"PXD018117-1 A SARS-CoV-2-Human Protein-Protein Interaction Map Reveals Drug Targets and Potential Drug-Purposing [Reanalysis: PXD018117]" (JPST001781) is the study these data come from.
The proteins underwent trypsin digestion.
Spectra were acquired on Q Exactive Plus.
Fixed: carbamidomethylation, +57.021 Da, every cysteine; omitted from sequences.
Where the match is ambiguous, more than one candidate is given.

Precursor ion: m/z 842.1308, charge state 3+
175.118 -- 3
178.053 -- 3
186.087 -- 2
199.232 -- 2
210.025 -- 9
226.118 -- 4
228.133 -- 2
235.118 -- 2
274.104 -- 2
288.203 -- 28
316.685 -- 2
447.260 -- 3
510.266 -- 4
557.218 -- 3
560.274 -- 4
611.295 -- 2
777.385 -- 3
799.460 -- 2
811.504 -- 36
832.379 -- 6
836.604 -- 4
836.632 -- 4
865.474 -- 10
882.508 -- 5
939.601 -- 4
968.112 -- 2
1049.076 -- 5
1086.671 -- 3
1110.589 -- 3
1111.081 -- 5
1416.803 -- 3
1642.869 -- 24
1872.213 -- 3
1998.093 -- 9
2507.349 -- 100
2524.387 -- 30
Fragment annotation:
- y1, 175.118
- y2, 288.203
- y7, 811.504
- y8, 939.601
- y9, 1086.671
- y12, 1416.803
- y14, 1642.869
- y17, 1998.093
- y18^2, 1049.076
- b2, 186.087
- b8, 882.508
- b5-NH3, 510.266
- b8-NH3, 865.474
- b20-NH3^2, 1110.589
- parent, 2524.387
- int. PENSE, 557.218
- b20-NH3^2 isotope, 1111.081
Likeliest peptide: QGNKVELLPENSEFKPIVVDLR (90%)
PTMs: none
Chemical formula: C113H186N30O35
Matched intensity: 52%
Bonds covered: 10 of 21
Precursor neutral mass: 2523.371 Da
Order not fixed by the main ion series: Q1-G2, N3-K4, E6-L8, P9-E10, N11-E13, P16-D20